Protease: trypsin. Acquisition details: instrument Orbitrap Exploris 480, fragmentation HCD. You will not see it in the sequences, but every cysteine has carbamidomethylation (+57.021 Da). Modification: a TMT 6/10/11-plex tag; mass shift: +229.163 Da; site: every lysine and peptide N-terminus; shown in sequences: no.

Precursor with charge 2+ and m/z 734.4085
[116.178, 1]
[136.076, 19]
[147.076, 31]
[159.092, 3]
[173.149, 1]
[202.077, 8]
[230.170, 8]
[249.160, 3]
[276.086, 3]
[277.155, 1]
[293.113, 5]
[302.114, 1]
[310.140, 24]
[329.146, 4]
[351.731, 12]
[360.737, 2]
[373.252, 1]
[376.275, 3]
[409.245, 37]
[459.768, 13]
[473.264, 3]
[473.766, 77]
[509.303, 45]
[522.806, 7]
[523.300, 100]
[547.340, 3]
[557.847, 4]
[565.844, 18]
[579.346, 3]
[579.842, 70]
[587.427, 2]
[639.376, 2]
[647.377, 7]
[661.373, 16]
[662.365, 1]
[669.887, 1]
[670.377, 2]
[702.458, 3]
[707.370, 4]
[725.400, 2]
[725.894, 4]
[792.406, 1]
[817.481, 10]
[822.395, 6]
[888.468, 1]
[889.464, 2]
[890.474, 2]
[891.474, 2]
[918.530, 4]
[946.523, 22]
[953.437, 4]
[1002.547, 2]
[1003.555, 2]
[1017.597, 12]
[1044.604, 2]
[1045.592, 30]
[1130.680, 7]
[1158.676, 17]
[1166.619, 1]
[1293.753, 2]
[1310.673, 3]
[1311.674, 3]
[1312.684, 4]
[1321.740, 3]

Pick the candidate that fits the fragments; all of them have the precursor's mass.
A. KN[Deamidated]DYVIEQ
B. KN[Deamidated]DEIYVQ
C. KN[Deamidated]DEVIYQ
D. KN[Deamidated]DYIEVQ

C, namely KN[Deamidated]DEVIYQ. Match counts for b and y ions: 6 for A, 8 for B, 13 for C and 6 for D.

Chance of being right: 99%
Assignments: [(136.076, "immonium Y"), (147.076, "y1"), (230.170, "whole tag"), (249.160, "int. IY-CO"), (277.155, "int. IY"), (293.113, "y2-NH3"), (310.140, "y2"), (473.766, "b4++"), (523.300, "b5++"), (579.842, "b6++"), (587.427, "b1"), (661.373, "b7++"), (702.458, "b2"), (725.400, "precursor-H2O++"), (725.894, "precursor-NH3++"), (817.481, "b3"), (918.530, "a4"), (946.523, "b4"), (1017.597, "a5"), (1045.592, "b5"), (1130.680, "a6"), (1158.676, "b6"), (1293.753, "a7"), (1321.740, "b7")]